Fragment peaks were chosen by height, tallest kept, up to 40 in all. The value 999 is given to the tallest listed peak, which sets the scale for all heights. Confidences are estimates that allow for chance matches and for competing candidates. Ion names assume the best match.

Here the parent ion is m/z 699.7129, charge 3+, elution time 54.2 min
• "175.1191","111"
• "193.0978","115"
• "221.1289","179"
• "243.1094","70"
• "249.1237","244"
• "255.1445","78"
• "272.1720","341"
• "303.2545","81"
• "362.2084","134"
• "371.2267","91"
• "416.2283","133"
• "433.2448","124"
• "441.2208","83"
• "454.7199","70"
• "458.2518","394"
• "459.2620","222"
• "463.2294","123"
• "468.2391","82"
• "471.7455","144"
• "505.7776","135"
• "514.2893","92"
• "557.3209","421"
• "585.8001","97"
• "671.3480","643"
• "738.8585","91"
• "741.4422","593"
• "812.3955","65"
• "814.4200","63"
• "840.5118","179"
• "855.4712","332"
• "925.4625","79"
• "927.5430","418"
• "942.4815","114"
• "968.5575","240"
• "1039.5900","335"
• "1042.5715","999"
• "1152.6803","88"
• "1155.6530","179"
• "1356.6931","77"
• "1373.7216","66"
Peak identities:
ion	m/z
y1 +R	175.1191
y2 +P	272.1720
y3 +W	458.2518
y4 +V	557.3209
y5 +K(+56.03)	741.4422
y5(2+)	371.2267
y6 +V	840.5118
y7 +S	927.5430
y8 +D	1042.5715
y9 +I	1155.6530
b7	814.4200
b8 +Q	942.4815
b8(2+)	471.7455
b10(2+) +ID	585.8001
b12 +SV	1356.6931
y2-NH3	255.1445
y3-NH3	441.2208
b4-H2O	468.2391
b8-NH3	925.4625
b8-NH3(2+)	463.2294
a2	193.0978
NQ internal	243.1094
Proposed peptides:
1) GYKHTLNQIDSVK(+56.03)VWPR, 90%
Calculated monoisotopic mass: 2096.1167 Da
Precursor error: +0.1 ppm
Backbone bonds with an ion: 10 of 16
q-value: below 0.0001
Protein match: Alpha-2-HS-glycoprotein (AHSG, P12763)
Protein positions: 55-71
Species: Bos taurus
Neutral mass: 2096.117 Da

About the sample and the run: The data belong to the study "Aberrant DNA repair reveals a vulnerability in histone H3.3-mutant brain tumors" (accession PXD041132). The analysed material came from Homo sapiens. Experimental condition: strain: U2OS; material: cells (histone gel bands from total extract). Digestion: trypsin. The fragmentation method was HCD, and the measurements were made on Q Exactive HF.